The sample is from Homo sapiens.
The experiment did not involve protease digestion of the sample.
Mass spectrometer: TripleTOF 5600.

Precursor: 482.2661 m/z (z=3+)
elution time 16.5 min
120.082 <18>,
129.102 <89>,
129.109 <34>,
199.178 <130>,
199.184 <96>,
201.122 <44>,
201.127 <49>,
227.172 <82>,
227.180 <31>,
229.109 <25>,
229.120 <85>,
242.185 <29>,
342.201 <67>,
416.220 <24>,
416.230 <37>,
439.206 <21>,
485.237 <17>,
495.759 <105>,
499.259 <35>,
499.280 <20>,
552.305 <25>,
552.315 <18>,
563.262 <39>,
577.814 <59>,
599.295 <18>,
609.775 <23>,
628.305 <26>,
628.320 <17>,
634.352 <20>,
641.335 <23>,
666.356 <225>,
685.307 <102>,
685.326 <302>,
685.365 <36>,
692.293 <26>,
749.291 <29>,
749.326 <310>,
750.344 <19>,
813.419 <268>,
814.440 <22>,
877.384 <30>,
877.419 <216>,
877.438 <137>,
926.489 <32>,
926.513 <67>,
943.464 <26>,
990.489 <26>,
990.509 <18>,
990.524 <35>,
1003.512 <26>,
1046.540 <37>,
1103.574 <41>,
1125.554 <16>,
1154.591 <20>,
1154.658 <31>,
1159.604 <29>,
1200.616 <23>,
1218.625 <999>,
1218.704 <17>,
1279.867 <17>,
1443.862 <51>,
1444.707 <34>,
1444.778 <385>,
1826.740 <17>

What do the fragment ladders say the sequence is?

For precursor m/z 482.2661 and charge 3+: neutral mass 1443.776 Da.

y ladder from the C-terminus, baseline water + proton = 19.018:
y? 416.230: +397.212 = a stretch of undetermined residues
y? 563.262: +147.032 = M(+15.99)
y? 692.293: +129.031 = E
y? 749.326: +57.033 = G
y? 877.419: +128.093 = K
y? 990.509: +113.090 = L/I
y? 1103.574: +113.065 = L/I
What remains between the final y ion and the whole peptide (MH+)? 341.21 = a stretch of undetermined residues

The b series goes from the N-terminus, and its starting value is a proton (1.007):
b2 227.172: +226.165 = a gap consistent with L/I + L/I
b3 342.201: +115.029 = D

That gives {226.165}DLLKGEM(+15.99){397.212}; these steps do not settle the rest. L = Leu or Ile.

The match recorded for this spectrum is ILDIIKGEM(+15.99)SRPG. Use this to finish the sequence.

226.165: IL, 226.168 by calculation
397.212: SRPG, 397.207 by calculation
Its calculated mass is 1443.776 Da, and the precursor gives 1443.776.

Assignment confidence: 99%
Ions assigned: 416.230 is y4, 563.262 is y5, 692.293 is y6, 749.326 is y7, 877.419 is y8, 439.206 is y8 2+, 990.509 is y9, 495.759 is y9 2+, 1103.574 is y10, 552.305 is y10 2+, 1218.625 is y11, 666.356 is y12 2+, 227.172 is b2, 342.201 is b3, 685.365 is b12 2+, 499.259 is y5-CH4SO, 628.305 is y6-CH4SO, 685.326 is y7-CH4SO, 813.419 is y8-CH4SO, 926.513 is y9-CH4SO, 1200.616 is y11-H2O, 634.352 is y12-CH4SO 2+, 628.320 is b11-NH3 2+, 199.178 is a2, 1444.778 is parent, 201.122 is int. LD-CO, 229.120 is int. LD, 242.185 is int. IK